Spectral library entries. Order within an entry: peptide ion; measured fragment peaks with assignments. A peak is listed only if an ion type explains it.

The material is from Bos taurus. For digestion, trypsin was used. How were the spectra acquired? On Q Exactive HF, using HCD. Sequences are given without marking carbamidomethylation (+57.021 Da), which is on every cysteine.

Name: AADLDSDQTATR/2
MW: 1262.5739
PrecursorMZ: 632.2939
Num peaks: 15
143.082 30 b2
175.119 9 y1
201.122 21 DL-CO internal
229.119 12 DL internal
258.109 71 b3
276.164 5 y2
344.146 8 DLD internal
448.253 10 y4
486.217 6 b5
576.310 16 y5
691.337 19 y6
778.368 51 y7
893.396 100 y8
1006.483 26 y9
1121.504 22 y10
P(correct): 0.99

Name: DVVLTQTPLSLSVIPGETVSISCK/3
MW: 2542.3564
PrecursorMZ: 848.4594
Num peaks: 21
147.113 9 y1
187.108 14 a2
201.122 5 LS internal
215.103 24 b2
215.139 4 LT internal
284.125 5 PGE internal
314.171 36 b3
394.176 9 y3
427.255 11 b4
528.302 6 b5
539.265 37 y10^2+
594.289 10 y5
595.807 7 y11^2+
757.407 13 b7
794.401 7 y7
935.503 4 y18-H2O^2+
980.469 12 y9
1059.513 5 y10-H2O
1077.525 100 y10
1190.610 13 y11
1236.694 9 b12-H2O
P(correct): 0.99

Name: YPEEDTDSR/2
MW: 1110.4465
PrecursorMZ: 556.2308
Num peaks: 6
262.152 88 y2
465.694 19 y8-H2O^2+
474.700 100 y8^2+
722.295 46 y6
851.330 78 y7
948.373 38 y8
P(correct): 0.99